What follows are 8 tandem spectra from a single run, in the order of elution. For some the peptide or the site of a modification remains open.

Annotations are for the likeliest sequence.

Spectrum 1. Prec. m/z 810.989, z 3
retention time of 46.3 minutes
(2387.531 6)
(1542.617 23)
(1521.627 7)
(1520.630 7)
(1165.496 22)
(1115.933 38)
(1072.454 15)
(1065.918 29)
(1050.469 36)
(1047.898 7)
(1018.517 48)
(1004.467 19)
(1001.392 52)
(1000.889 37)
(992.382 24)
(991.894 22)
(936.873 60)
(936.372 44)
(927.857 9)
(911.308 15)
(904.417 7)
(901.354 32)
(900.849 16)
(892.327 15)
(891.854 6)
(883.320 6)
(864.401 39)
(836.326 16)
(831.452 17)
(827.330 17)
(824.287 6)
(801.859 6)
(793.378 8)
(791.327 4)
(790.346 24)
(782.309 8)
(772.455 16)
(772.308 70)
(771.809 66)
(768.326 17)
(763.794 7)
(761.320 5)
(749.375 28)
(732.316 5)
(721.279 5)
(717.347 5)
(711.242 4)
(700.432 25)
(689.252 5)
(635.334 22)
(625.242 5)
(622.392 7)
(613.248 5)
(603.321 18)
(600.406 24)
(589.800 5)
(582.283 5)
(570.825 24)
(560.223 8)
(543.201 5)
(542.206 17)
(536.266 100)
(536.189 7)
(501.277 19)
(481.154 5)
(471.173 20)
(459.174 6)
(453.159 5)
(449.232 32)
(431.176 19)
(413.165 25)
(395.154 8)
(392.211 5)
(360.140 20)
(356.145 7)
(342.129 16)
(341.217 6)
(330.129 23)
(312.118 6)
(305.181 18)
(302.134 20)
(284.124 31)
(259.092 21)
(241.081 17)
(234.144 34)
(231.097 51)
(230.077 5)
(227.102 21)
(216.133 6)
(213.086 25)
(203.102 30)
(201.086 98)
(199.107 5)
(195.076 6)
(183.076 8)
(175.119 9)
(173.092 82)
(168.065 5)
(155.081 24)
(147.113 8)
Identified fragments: [(147.113, "y1"), (234.144, "y2"), (305.181, "y3"), (392.211, "y4"), (449.232, "y5"), (536.266, "y6"), (635.334, "y7"), (749.375, "y8"), (864.401, "y9"), (1050.469, "y11"), (1165.496, "y12"), (1542.617, "y15"), (771.809, "y15^2"), (836.326, "y16^2"), (900.849, "y17^2"), (936.372, "y18^2"), (1000.889, "y19^2"), (1115.933, "y21^2"), (201.086, "b2"), (302.134, "b3"), (431.176, "b4"), (560.223, "b5"), (216.133, "y2-18"), (827.330, "y16-18^2"), (891.854, "y17-18^2"), (892.327, "y17-17^2"), (927.857, "y18-17^2"), (991.894, "y19-18^2"), (992.382, "y19-17^2"), (183.076, "b2-18"), (284.124, "b3-18"), (413.165, "b4-18"), (542.206, "b5-18"), (613.248, "b6-18"), (173.092, "a2"), (199.107, "EP-28 internal"), (203.102, "ET-28 internal"), (213.086, "ET-18 internal"), (227.102, "EP internal"), (230.077, "DN internal"), (231.097, "ET internal"), (241.081, "EE-18 internal"), (259.092, "EE internal"), (312.118, "EEA-18 internal"), (330.129, "EEA internal"), (342.129, "ETE-18 internal"), (356.145, "EEP internal"), (360.140, "ETE internal"), (459.174, "EEAE internal"), (772.308, "y15^2 13C"), (901.354, "y17^2 13C"), (936.873, "y18^2 13C"), (1001.392, "y19^2 13C")]
Candidates:
  AETEEAEEPEEDGEDNVSGSASK + a sodium ion in place of a proton (+21.982 Da) (site open) - 90%
Protein match: Microtubule-associated protein 1B (Map1b, P15205); Position in protein: 939-961

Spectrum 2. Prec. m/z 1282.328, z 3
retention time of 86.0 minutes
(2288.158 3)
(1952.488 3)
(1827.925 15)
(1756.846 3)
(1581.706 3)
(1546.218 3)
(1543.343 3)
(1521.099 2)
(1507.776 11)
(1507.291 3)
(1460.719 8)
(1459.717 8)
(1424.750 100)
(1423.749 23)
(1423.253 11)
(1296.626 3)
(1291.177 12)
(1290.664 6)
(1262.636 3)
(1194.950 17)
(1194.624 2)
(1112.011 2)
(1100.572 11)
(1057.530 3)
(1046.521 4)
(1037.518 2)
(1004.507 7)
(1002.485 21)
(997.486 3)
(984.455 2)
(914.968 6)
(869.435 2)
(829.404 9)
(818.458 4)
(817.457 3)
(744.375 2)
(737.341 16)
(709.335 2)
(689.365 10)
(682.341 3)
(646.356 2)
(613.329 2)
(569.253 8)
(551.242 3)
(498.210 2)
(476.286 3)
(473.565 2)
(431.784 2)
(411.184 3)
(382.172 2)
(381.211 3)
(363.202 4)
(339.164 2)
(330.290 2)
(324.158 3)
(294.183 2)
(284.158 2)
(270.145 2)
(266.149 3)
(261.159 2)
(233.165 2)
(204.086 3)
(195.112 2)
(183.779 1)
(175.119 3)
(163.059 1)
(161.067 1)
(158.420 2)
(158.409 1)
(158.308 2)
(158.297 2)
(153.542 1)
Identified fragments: [(689.365, "y6"), (817.457, "y7"), (1100.572, "y10"), (1459.717, "y14"), (1827.925, "y18"), (1290.664, "y26^2"), (1507.291, "y31^2"), (261.159, "b2"), (829.404, "b8"), (997.486, "b10"), (1262.636, "b13"), (233.165, "a2"), (818.458, "y7 13C"), (1291.177, "y26^2 13C"), (1460.719, "y14 13C")]
Candidates:
  LFPPESSAPAPPAPPVSITSAPTAVNSSAPADKPLSNMK selected as M+3 - 55%

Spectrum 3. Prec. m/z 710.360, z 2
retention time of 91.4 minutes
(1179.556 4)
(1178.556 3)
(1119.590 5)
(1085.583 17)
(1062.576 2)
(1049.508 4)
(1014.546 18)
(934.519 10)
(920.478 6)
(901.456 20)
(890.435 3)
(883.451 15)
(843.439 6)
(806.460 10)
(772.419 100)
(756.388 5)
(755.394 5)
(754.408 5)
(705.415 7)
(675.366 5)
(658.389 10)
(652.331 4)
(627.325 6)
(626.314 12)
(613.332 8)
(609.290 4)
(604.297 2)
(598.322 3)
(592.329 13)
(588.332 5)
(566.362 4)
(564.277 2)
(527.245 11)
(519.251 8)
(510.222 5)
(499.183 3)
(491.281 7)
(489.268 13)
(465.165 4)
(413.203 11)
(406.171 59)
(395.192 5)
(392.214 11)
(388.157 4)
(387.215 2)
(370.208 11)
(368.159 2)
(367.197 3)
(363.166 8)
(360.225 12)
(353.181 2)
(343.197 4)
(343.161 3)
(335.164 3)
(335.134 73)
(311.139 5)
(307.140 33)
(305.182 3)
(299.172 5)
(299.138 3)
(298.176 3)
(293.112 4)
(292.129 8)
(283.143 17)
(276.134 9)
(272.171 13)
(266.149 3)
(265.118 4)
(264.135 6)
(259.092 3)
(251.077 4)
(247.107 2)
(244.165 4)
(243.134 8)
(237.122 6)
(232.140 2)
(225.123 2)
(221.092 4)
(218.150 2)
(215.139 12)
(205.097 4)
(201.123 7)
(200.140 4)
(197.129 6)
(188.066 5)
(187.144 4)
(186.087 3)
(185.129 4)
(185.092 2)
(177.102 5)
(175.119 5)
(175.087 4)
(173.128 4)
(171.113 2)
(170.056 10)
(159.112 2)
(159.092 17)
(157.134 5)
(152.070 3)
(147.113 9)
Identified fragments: [(147.113, "y1"), (360.225, "y3"), (489.268, "y4"), (588.332, "y5"), (675.366, "y6"), (772.419, "y7"), (901.456, "y8"), (1014.546, "y9"), (1085.583, "y10"), (188.066, "b2"), (335.134, "b3"), (406.171, "b4"), (519.251, "b5"), (343.197, "y3-17"), (754.408, "y7-18"), (755.394, "y7-17"), (883.451, "y8-18"), (170.056, "b2-18"), (388.157, "b4-18"), (307.140, "a3"), (157.134, "AL-28 internal"), (177.102, "GF-28 internal"), (185.092, "PS internal"), (185.129, "AL internal"), (205.097, "GF internal"), (215.139, "LE-28 internal"), (225.123, "LE-18 internal"), (243.134, "LE internal"), (276.134, "GFA internal"), (343.161, "VEN internal"), (413.203, "EPSV internal"), (527.245, "PSVEN internal"), (626.314, "PSVENV internal")]
Candidates:
  (+43.01)-SGFALEPSVENVK - 90%
Modifications: carbamylation on the N-terminus; Matched intensity: 59%; Protein match: Protein phosphatase 1B (Ppm1b, P35815); Position in protein: 91-103

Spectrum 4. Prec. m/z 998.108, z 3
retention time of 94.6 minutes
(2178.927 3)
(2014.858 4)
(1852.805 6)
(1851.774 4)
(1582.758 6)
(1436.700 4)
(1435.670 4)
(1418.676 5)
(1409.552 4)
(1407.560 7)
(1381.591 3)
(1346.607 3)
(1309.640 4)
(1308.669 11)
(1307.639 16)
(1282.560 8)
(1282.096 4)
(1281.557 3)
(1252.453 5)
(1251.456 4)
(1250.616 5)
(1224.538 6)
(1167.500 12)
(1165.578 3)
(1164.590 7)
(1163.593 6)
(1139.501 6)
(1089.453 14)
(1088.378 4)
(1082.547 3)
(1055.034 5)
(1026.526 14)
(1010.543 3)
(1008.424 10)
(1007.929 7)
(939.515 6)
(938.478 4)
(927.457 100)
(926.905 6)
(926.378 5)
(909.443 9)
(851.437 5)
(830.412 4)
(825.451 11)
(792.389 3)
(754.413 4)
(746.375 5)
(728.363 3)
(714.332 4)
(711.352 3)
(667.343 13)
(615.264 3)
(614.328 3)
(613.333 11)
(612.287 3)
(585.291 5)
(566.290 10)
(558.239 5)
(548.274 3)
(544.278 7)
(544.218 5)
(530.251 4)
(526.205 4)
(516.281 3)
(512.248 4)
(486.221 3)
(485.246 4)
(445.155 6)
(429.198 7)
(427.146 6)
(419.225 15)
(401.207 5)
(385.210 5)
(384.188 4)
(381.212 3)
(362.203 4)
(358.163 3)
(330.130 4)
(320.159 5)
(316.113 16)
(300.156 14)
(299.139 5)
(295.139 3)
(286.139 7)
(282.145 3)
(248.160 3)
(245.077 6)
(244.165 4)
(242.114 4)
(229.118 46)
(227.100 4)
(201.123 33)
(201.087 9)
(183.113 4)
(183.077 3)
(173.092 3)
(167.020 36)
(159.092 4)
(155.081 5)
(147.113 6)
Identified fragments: [(147.113, "y1"), (248.160, "y2"), (362.203, "y4"), (419.225, "y5"), (566.290, "y6"), (667.343, "y7"), (830.412, "y8"), (927.457, "y9"), (229.118, "b2"), (300.156, "b3"), (429.198, "b4"), (544.218, "b5"), (173.092, "y4-17^2"), (909.443, "y9-18"), (282.145, "b3-18"), (201.123, "a2"), (316.113, "AED internal"), (320.159, "GVY internal"), (330.130, "EAE internal"), (445.155, "EAED internal")]
Candidates:
  VEAEDVGVYYCMQ(+0.98)QREYPYTFGGGTK selected as M+1 - 45%
  VEAEDVGVYYCMQQ(+0.98)REYPYTFGGGTK selected as M+1 - 40%
  VEAEDVGVYYCMQQREYPYTFGGGTK selected as M+2 - 5%

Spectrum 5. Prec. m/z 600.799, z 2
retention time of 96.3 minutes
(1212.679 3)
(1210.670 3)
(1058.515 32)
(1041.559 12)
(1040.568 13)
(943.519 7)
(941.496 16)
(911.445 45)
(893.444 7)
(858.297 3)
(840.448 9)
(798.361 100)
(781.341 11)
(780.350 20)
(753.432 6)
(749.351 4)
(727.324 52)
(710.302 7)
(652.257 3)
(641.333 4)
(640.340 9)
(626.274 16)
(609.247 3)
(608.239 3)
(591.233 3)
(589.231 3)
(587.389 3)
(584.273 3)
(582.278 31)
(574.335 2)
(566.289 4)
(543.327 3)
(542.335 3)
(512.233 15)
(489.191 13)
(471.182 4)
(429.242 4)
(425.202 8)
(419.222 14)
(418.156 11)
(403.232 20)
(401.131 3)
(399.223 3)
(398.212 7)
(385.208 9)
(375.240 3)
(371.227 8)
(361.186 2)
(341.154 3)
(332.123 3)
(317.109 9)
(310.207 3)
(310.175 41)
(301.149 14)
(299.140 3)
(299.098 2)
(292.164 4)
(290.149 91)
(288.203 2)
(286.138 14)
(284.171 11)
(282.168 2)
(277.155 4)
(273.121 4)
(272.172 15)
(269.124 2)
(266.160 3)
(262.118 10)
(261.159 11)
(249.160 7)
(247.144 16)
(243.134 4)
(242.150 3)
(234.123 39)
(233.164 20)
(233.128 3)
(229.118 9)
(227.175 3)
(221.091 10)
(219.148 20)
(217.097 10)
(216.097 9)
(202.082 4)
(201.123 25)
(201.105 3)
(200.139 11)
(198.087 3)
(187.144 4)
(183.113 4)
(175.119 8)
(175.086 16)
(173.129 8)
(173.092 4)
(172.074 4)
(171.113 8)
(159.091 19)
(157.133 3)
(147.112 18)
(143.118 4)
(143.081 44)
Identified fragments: [(147.112, "y1"), (310.175, "y2"), (425.202, "y3"), (512.233, "y4"), (626.274, "y5"), (727.324, "y6"), (798.361, "y7"), (911.445, "y8"), (1058.515, "y9"), (143.081, "b1"), (290.149, "b2"), (403.232, "b3"), (292.164, "y2-18"), (609.247, "y5-17"), (710.302, "y6-17"), (780.350, "y7-18"), (781.341, "y7-17"), (375.240, "a3"), (173.092, "AT internal"), (198.087, "TN-18 internal"), (202.082, "NS internal"), (216.097, "TN internal"), (233.164, "FL-28 internal"), (261.159, "FL internal"), (299.098, "NSD-18 internal"), (317.109, "NSD internal"), (418.156, "TNSD internal")]
Candidates:
  (+43.01)-VFLATNSDYK - 85%
Modifications: carbamylation on the N-terminus; Matched intensity: 52%; Protein match: Cytosolic purine 5'-nucleotidase (Nt5c2, D3ZMY7); Position in protein: 245-254

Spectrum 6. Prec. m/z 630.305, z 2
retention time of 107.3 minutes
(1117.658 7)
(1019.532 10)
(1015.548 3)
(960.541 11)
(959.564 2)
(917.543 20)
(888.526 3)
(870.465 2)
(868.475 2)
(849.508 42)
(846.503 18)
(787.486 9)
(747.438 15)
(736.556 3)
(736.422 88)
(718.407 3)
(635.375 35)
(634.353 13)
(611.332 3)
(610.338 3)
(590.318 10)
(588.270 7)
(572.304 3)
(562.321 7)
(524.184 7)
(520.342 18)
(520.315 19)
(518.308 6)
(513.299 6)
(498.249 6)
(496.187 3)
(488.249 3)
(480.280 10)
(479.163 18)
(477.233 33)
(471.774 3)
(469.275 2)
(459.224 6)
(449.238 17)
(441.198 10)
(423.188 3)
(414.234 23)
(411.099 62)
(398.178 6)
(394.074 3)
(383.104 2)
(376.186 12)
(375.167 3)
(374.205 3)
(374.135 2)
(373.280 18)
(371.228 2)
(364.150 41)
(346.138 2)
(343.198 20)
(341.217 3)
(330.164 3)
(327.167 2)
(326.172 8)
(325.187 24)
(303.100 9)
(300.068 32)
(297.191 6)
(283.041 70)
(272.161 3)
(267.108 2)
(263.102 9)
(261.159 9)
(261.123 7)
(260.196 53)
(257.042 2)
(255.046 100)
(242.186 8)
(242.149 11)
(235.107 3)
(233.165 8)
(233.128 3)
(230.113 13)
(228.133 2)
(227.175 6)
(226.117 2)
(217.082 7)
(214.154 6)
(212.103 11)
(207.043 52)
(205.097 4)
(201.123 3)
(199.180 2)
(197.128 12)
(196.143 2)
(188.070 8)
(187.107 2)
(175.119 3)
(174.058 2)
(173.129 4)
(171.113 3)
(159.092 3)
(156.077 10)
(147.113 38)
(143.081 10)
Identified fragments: [(147.113, "y1"), (260.196, "y2"), (373.280, "y3"), (635.375, "y5"), (736.422, "y6"), (849.508, "y7"), (283.041, "b2"), (411.099, "b3"), (524.184, "b4"), (242.186, "y2-18"), (718.407, "y6-18"), (960.541, "y8-17"), (480.280, "y8-18^2"), (394.074, "b3-17"), (255.046, "a2"), (383.104, "a3"), (496.187, "a4"), (199.180, "IL-28 internal"), (214.154, "QL-28 internal"), (217.082, "TD internal"), (227.175, "IL internal"), (233.165, "FI-28 internal"), (235.107, "DF-28 internal"), (242.149, "QL internal"), (261.159, "FI internal"), (263.102, "DF internal"), (325.187, "QLT-18 internal"), (330.164, "LTD internal"), (343.198, "QLT internal"), (346.138, "TDF-18 internal"), (364.150, "TDF internal"), (376.186, "DFI internal"), (477.233, "LTDF internal")]
Candidates:
  C(+31.99)M(+15.99)QLTDFILK - 90%
Modifications: dioxidation on C1 and oxidation on M2; Matched intensity: 59%

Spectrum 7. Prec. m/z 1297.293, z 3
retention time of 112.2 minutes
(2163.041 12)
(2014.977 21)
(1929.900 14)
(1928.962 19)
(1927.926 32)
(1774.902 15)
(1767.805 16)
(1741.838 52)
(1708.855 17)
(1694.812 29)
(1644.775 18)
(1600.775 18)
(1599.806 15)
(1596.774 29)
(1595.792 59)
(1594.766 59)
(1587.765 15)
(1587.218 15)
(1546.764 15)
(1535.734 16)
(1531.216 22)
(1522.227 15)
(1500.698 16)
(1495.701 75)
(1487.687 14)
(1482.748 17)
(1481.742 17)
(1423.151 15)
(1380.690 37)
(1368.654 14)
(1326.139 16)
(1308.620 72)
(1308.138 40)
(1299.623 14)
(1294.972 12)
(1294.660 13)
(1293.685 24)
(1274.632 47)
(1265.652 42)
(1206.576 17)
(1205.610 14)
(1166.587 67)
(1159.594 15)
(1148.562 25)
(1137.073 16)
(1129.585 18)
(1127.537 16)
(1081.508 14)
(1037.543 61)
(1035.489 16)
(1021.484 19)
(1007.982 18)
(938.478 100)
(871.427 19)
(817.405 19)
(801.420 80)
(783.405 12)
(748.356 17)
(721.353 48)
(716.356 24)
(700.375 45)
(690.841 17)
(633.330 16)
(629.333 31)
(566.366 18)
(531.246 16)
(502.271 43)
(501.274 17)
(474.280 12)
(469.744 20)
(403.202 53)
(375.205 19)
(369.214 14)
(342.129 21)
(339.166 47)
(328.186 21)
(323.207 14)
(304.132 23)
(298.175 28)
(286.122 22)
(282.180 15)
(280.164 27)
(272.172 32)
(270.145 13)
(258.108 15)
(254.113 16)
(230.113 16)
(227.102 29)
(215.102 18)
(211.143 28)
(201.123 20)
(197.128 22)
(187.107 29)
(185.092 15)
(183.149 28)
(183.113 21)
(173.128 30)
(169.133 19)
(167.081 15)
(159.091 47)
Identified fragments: [(272.172, "y2"), (501.274, "y4"), (629.333, "y5"), (700.375, "y6"), (801.420, "y7"), (938.478, "y8"), (469.744, "y8^2"), (1037.543, "y9"), (1166.587, "y10"), (1265.652, "y11"), (633.330, "y11^2"), (1380.690, "y12"), (690.841, "y12^2"), (1495.701, "y13"), (748.356, "y13^2"), (1594.766, "y14"), (1741.838, "y15"), (871.427, "y15^2"), (1927.926, "y16"), (2014.977, "y17"), (1007.982, "y17^2"), (1081.508, "y18^2"), (1308.620, "y22^2"), (1487.687, "y25^2"), (1531.216, "y26^2"), (1587.765, "y27^2"), (1694.812, "y29^2"), (201.123, "b2"), (304.132, "b3"), (403.202, "b4"), (502.271, "b5"), (716.356, "b7"), (1159.594, "b11"), (1274.632, "b12"), (1500.698, "b14"), (1599.806, "b15"), (1148.562, "b20^2"), (783.405, "y7-18"), (1299.623, "y22-18^2"), (1522.227, "y26-18^2"), (183.113, "b2-18"), (286.122, "b3-18"), (1587.218, "b28-17^2"), (173.128, "a2"), (375.205, "a4"), (187.107, "VD-28 internal"), (215.102, "VD internal"), (227.102, "PE internal"), (230.113, "QT internal"), (328.186, "VDI internal"), (342.129, "DPE internal"), (159.091, "imm W")]
Candidates:
  VTCVVVDISKDDPEVQ(+0.98)FSWFVDDVEVHTAQTQPR - 75%
  VTCVVVDISKDDPEVQFSWFVDDVEVHTAQTQPR selected as M+1 - 15%

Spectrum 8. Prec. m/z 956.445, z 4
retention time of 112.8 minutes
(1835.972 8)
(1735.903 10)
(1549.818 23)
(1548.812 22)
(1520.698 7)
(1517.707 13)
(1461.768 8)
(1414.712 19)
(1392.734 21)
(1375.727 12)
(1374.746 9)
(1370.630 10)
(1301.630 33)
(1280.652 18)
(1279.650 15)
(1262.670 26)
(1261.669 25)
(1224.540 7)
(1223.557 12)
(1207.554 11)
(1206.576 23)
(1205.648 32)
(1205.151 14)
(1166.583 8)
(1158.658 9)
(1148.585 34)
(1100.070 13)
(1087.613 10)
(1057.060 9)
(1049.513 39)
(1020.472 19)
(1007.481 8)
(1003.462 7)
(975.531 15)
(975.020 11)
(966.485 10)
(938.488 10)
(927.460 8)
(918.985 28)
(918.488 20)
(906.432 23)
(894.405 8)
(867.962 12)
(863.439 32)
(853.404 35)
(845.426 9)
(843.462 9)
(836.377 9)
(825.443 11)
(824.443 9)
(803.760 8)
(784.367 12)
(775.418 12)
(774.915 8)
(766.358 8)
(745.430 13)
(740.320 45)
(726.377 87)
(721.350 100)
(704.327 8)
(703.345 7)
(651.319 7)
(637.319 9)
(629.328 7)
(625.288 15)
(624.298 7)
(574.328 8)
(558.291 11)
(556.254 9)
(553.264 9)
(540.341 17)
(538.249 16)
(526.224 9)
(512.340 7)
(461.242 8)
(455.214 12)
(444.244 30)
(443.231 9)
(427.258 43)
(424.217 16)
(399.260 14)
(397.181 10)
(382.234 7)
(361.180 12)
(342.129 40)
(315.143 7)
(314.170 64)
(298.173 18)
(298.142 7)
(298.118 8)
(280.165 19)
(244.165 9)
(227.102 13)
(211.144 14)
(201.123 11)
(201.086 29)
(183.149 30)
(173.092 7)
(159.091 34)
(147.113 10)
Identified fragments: [(147.113, "y1"), (424.217, "y3"), (553.264, "y4"), (624.298, "y5"), (721.350, "y6"), (361.180, "y6^2"), (906.432, "y8"), (1020.472, "y9"), (1520.698, "y12"), (894.405, "b8"), (1007.481, "b9"), (1223.557, "b11"), (1370.630, "b12"), (1517.707, "b13"), (703.345, "y6-18"), (704.327, "y6-17"), (227.102, "b2-17"), (314.170, "b6-17^2"), (342.129, "PED internal"), (397.181, "NGQP internal"), (455.214, "PEDI internal"), (159.091, "imm W")]
Candidates:
  DKVSLTCM(+15.99)ITDFFPEDITVEWQWNGQPAENYK selected as M+2 - 90%
Modifications: oxidation on M8; Matched intensity: 26%

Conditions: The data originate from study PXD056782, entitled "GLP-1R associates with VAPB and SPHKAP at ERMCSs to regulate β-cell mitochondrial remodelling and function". Sampled organism(s): Rattus norvegicus. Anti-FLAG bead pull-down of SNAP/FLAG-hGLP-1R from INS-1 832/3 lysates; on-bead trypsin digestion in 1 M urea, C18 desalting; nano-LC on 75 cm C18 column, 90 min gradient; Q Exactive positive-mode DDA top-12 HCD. Sample conditions: material: beta cell line (insulinoma cells); extract: anti-FLAG co-immunoprecipitate, on-bead tryptic digest. The proteins were cleaved with trypsin. Which instrument and fragmentation? Q Exactive and HCD.